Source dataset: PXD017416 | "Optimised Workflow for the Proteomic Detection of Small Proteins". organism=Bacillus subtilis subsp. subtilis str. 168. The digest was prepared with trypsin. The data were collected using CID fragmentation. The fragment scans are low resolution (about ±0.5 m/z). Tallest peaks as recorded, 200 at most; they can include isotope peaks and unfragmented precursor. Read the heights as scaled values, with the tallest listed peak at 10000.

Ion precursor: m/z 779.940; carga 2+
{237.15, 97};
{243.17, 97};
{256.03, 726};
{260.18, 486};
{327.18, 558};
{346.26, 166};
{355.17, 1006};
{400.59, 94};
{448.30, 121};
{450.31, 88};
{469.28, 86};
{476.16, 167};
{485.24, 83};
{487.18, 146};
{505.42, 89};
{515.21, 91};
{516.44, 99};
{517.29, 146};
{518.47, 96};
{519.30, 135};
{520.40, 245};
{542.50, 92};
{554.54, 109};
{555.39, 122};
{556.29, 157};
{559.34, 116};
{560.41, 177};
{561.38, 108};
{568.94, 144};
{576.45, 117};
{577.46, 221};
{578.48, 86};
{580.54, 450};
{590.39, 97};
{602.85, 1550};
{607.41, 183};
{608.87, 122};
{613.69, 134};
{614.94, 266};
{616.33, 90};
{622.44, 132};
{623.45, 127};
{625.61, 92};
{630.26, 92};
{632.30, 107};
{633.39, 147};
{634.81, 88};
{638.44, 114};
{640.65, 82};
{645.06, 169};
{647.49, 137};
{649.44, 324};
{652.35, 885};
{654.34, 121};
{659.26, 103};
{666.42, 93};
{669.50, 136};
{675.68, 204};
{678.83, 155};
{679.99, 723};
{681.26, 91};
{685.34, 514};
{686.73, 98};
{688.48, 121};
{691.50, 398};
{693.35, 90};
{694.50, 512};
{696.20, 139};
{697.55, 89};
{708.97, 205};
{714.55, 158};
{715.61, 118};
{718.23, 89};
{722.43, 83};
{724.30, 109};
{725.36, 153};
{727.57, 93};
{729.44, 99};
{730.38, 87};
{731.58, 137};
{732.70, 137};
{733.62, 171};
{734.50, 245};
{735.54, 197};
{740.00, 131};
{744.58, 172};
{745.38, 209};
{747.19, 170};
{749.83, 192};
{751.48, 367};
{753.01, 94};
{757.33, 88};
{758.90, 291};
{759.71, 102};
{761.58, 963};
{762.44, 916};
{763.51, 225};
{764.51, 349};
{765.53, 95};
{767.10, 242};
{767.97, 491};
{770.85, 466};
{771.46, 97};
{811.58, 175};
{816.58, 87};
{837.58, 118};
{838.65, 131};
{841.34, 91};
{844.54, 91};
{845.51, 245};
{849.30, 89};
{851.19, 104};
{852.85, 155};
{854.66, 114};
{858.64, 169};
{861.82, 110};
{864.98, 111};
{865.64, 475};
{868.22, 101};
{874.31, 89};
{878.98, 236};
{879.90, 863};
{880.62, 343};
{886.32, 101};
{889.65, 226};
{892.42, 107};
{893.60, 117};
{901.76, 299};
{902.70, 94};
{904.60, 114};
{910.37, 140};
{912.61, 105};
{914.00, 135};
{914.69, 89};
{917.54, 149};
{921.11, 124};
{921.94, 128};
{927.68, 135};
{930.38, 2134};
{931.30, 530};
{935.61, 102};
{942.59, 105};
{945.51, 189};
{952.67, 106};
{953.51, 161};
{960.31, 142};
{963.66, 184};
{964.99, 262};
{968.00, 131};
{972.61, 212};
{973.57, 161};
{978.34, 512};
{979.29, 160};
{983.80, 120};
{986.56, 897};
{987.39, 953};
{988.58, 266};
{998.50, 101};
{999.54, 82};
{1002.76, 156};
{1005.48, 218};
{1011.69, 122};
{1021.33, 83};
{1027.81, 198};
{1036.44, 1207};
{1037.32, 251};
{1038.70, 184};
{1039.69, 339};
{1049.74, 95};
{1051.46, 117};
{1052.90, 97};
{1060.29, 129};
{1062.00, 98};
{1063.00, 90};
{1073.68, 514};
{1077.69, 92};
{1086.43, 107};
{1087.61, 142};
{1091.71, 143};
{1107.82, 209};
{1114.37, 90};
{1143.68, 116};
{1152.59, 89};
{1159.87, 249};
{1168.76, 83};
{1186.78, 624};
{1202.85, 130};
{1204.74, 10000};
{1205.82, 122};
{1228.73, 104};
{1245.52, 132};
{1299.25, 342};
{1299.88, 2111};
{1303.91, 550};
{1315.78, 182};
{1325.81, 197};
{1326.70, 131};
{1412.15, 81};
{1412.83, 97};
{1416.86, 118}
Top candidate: AAIVPELTDEFIKL (99%)
Modifications: none
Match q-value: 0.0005
Source protein: ATP synthase subunit delta (atpH, P37811)
Protein positions: 86-99
Measured neutral mass: 1557.865 Da
Termini: one end was not made by the enzyme
Ions assigned:
- y2, 260.18
- a4, 327.18
- b4, 355.17
- y4, 520.40
- y10++, 602.85
- y5, 649.44
- y11++, 652.35
- b7, 694.50
- y12++, 708.97
- y6, 764.51
- y6 iso1, 765.53
- y7, 865.64
- b10, 1039.69
- y9, 1107.82
- y10, 1204.74
- y10 iso1, 1205.82
- b12, 1299.88
- y11, 1303.91